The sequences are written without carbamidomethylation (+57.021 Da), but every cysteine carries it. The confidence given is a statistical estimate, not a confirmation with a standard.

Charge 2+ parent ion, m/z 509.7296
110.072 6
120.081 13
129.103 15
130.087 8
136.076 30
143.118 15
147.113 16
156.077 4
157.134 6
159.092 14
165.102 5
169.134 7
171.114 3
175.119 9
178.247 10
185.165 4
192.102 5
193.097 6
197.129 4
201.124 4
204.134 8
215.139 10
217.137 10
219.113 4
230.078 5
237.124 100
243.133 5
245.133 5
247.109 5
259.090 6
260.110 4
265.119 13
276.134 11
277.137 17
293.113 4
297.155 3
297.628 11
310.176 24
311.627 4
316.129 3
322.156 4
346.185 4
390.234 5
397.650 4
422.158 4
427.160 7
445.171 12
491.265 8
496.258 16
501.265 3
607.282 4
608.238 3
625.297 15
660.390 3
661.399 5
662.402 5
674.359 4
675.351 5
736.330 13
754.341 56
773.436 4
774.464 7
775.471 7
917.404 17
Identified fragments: 147.11 (y1) | 310.18 (y2) | 496.26 (y3) | 625.30 (y4) | 754.34 (y5) | 917.40 (y6) | 265.12 (b2) | 129.10 (y1-H2O) | 130.09 (y1-NH3) | 607.28 (y4-H2O) | 736.33 (y5-H2O) | 247.11 (b2-H2O) | 237.12 (a2) | 259.09 (internal EE) | 293.11 (internal YE) | 316.13 (internal EW) | 422.16 (internal YEE) | 427.16 (internal EEW-H2O) | 445.17 (internal EEW) | 608.24 (internal YEEW) | 136.08 (immonium Y) | 159.09 (immonium W)
Putative IDs:
1. TYEEWYK, 0.99
Modifications: none; Monoisotopic mass: 1017.4444 Da; Precursor error: +0.3 ppm; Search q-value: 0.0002; Order taken from the database: none

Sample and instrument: The sample originates from Moorella thermoacetica ATCC 39073. Recorded for this sample: strain: ATCC 39073. The protease used was trypsin. Mass spectrometer: Orbitrap Fusion Lumos. Fragmentation method: HCD.